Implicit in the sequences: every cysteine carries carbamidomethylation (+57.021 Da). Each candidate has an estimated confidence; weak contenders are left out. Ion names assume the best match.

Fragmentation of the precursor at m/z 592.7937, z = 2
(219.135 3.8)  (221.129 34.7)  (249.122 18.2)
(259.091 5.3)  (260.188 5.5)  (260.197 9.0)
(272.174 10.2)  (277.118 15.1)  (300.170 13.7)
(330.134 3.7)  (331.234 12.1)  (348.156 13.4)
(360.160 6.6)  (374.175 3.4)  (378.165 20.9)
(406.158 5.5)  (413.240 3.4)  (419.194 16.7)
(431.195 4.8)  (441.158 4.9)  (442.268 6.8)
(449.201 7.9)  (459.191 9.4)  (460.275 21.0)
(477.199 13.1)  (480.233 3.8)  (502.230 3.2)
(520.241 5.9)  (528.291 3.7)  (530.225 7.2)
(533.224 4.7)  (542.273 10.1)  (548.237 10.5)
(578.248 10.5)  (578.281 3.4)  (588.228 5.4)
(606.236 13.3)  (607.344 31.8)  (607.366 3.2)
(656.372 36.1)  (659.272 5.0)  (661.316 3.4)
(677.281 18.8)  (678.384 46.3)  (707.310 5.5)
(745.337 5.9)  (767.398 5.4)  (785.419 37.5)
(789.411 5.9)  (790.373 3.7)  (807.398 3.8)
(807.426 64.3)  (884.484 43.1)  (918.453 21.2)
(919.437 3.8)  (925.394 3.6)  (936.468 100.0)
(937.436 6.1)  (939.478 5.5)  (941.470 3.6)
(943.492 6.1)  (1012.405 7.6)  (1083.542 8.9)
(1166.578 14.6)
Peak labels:
- y2 +IK, 260.197
- y3 +A, 331.234
- y4 +E, 460.275
- y5 +F, 607.344
- y6 +A, 678.384
- y7 +E, 807.426
- y8 +E, 936.468
- y9 +F, 1083.542
- y9++, 542.273
- b2 +TF, 249.122
- b3 +E, 378.165
- b5 +EA, 578.248
- b8 +FEA, 925.394
- y4-H2O, 442.268
- y7-H2O, 789.411
- y8-H2O, 918.453
- y8-NH3, 919.437
- b3-H2O, 360.160
- b6-H2O, 707.310
- a2, 221.129
- internal EE, 259.091
- internal FE, 277.118
- internal EAF, 348.156
- internal AFEA, 419.194
- internal FEEA, 477.199
Possible peptides:
#1 TFEEAFEAIK | near certain, 99%
Modified residues: none
Elemental formula: C55H81N11O18
Calculated monoisotopic mass: 1183.5761 Da
Precursor error: -2.7 ppm
Share of listed intensity explained: 59%
Bonds covered: 8 of 9
Protein's organism: Caulobacter vibrioides
Order not fixed by the main ion series: I9-K10

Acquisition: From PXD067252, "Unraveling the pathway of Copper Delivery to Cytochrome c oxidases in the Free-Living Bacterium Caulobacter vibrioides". The sample originates from Caulobacter vibrioides NA1000. The proteins had been digested by trypsin. Instrument | timsTOF Pro.